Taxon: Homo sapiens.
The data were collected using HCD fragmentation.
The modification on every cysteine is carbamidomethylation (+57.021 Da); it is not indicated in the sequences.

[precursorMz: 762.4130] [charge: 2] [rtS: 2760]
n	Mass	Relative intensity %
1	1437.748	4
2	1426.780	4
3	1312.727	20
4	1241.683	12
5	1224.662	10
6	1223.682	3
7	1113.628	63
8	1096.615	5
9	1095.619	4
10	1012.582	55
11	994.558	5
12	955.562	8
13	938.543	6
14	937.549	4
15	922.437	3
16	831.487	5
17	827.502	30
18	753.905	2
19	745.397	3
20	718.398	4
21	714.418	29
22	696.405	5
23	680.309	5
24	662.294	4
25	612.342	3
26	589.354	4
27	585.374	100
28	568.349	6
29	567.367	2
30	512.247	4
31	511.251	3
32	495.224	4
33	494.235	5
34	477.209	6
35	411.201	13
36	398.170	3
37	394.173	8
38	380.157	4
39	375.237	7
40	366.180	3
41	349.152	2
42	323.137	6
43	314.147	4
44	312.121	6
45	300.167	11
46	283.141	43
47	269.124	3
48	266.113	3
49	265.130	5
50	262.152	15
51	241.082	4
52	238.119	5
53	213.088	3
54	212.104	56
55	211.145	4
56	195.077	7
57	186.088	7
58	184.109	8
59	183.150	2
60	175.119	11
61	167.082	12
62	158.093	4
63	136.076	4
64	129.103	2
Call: PNAQTGQLEPLLSR (confidence 0.99)
Explained intensity: 85% | Bonds covered: 12 of 13 | From protein: Proline dehydrogenase 1, mitochondrial (PRODH, O43272) | Protein's organism: Homo sapiens
Peak labels: 175.119 y1, 262.152 y2, 375.237 y3, 585.374 y5, 714.418 y6, 827.502 y7, 955.562 y8, 1012.582 y9, 1113.628 y10, 1241.683 y11, 1312.727 y12, 1426.780 y13, 212.104 b2, 283.141 b3, 411.201 b4, 512.247 b5, 158.093 y1-NH3, 567.367 y5-H2O, 568.349 y5-NH3, 696.405 y6-H2O, 937.549 y8-H2O, 938.543 y8-NH3, 1095.619 y10-H2O, 1223.682 y11-H2O, 1224.662 y11-NH3, 612.342 y11-H2O²⁺, 195.077 b2-NH3, 265.130 b3-H2O, 266.113 b3-NH3, 394.173 b4-NH3, 494.235 b5-H2O, 495.224 b5-NH3, 680.309 b7-NH3, 922.437 b9-NH3, 184.109 a2, 753.905 p-NH3²⁺, 183.150 internal PL-CO, 186.088 internal NA, 211.145 internal PL, 314.147 internal NAQ, 1096.615 y10-H2O isotope